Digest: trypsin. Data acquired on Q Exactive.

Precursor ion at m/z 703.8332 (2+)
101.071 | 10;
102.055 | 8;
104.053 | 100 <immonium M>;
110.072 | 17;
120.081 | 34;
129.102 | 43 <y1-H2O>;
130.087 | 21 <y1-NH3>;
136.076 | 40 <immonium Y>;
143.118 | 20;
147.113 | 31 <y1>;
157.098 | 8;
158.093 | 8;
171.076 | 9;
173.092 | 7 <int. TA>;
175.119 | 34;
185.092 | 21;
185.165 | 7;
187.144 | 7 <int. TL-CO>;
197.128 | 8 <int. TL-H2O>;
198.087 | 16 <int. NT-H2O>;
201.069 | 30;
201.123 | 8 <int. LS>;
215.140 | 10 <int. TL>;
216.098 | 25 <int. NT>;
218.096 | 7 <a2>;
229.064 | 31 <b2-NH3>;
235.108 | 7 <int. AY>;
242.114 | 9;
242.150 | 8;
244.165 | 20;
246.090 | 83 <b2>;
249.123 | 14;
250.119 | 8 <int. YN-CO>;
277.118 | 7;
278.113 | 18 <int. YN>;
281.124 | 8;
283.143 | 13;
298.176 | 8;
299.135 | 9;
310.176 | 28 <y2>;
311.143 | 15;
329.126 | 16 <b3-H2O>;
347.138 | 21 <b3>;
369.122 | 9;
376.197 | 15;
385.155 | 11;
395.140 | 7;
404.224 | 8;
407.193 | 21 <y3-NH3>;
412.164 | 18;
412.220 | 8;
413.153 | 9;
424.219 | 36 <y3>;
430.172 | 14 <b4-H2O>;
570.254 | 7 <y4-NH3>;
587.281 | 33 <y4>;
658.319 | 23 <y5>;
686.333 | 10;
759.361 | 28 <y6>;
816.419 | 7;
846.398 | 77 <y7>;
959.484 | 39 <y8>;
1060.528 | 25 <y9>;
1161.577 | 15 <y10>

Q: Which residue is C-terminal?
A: K, that is, lysine.

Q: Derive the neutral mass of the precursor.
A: 1405.652 Da, which is the difference m/z − 1.00728 multiplied by 2.

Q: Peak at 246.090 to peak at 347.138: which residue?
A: The gap is 101.048, which matches threonine (T), residue mass 101.048.

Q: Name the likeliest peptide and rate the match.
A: MNTTLSTAYNYK
Confidence: near certain

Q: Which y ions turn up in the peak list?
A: y1, y2, y3, y4, y5, y6, y7, y8, y9 and y10.

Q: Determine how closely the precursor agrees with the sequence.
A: Calculated m/z 703.8347 implies an error of -2.1 ppm.

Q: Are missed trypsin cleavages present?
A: No site was missed.

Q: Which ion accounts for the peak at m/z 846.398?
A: m/z 846.398 is assigned as y7, that is, the last 7 residues (STAYNYK), charge 1+.